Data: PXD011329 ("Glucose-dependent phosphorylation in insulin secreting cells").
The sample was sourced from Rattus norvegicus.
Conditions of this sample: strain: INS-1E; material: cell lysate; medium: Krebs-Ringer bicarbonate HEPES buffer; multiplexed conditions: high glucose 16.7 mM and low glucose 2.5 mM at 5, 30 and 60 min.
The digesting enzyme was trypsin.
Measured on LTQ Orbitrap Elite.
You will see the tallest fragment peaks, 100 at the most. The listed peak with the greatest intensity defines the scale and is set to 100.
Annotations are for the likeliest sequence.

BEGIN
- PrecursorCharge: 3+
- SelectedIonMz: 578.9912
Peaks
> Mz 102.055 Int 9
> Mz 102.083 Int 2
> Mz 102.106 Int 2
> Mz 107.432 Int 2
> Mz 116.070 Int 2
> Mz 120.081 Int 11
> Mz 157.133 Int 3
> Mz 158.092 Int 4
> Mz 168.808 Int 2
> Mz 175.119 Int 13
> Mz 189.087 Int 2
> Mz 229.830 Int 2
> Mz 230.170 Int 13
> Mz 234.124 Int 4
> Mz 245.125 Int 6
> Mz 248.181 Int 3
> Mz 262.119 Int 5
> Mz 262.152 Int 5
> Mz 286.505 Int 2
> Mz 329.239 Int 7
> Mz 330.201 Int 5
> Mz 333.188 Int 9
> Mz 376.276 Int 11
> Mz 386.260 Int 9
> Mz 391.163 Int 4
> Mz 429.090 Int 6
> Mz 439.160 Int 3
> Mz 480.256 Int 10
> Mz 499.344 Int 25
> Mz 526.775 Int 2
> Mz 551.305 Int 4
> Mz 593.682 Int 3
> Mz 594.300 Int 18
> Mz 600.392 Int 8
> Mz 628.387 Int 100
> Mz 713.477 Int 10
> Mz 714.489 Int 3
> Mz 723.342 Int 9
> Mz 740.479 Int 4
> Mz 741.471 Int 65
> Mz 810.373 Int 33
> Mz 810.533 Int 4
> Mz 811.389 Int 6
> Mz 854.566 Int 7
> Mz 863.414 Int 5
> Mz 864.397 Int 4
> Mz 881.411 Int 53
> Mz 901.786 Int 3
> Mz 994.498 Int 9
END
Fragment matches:
| m/z | ion |
|---|---|
| 175.119 | y1 +R |
| 262.152 | y2 +S |
| 333.188 | y3 +A |
| 480.256 | y4 +F |
| 594.300 | y5 +N |
| 723.342 | y6 +E |
| 810.373 | y7 +S |
| 881.411 | y8 +A |
| 994.498 | y9 +I |
| 329.239 | b1 +[TMT6plex]-V |
| 386.260 | b2 +G |
| 499.344 | b3 +L |
| 628.387 | b4 +E |
| 741.471 | b5 +L |
| 158.092 | y1-NH3 |
| 245.125 | y2-NH3 |
| 600.392 | a4 |
| 713.477 | a5 |
| 234.124 | internal NF-CO |
| 262.119 | internal NF |
| 391.163 | internal ENF |
| 102.055 | imm. E |
| 120.081 | imm. F |
| 230.170 | intact tag |
Peptide: [TMT6plex]-VGLELIASENFASR
How sure: confident, 99%
Not ruled out: none
Chemical formula: C74[13C]4H128N19[15N]O24
Calculated mass: 1733.9515 Da
Precursor mass error: +0.2 ppm
Explained intensity: 82%
Bonds covered: 13 of 13
Observed mass: 1733.952 Da
Stretches of unproven order: none